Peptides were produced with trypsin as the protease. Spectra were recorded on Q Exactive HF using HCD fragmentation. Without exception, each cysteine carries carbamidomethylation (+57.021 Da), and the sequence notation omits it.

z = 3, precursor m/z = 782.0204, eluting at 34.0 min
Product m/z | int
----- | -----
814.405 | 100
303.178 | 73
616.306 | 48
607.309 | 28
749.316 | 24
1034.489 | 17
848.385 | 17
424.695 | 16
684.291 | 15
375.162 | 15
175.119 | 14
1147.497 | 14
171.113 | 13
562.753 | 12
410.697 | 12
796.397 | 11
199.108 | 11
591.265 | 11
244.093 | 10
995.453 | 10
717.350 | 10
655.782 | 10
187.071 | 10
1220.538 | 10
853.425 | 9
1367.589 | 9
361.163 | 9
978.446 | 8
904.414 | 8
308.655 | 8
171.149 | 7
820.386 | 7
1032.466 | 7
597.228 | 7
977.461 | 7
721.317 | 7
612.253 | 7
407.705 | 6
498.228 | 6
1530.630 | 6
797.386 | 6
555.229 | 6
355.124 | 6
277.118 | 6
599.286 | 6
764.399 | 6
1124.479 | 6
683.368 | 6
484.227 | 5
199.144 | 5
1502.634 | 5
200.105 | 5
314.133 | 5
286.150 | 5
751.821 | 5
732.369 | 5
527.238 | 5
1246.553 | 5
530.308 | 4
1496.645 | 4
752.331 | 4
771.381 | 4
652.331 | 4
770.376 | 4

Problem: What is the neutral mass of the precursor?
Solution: It comes to 2343.039 Da, via (m/z − 1.00728) × 3.

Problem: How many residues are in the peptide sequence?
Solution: A total of 21 residues.

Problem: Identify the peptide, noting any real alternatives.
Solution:
- CGSHLGHVFEGEGYPTPTDQR (confidence 99%)

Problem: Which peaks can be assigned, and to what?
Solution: internal-LG (171.113), y1 (175.119), internal-EG (187.071), internal-PT (199.108), internal-DQ (244.093), internal-FE (277.118), y2-NH3 (286.150), y2 (303.178), y5²⁺ (308.655), internal-PTD (314.133), b7²⁺ (375.162), y7²⁺ (407.705), b8²⁺ (424.695), b9²⁺ (498.228), a5 (527.238), b5 (555.229), b10²⁺ (562.753), b11²⁺ (591.265), y5-NH3 (599.286), b6 (612.253), y5 (616.306), b12²⁺ (655.782), b13²⁺ (684.291), y6 (717.350), a7 (721.317), b7 (749.316), y7-H2O (796.397), y7-NH3 (797.386), y7 (814.405), a8 (820.386), b8 (848.385), y8 (977.461), b9 (995.453), y9 (1034.489), b10 (1124.479), y11 (1220.538), b13 (1367.589), y13 (1496.645), b14 (1530.630)

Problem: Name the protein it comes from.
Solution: peptide-methionine (R)-S-oxide reductase (msrB, A0ABY6IHJ4), residues 100 to 120.

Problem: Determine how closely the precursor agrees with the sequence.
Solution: The expected m/z is 782.0186, making the error +2.4 ppm.

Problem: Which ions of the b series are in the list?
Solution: b5, b6, b7, b8, b9, b10, b11, b12, b13 and b14.

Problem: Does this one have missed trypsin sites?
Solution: No missed cleavages.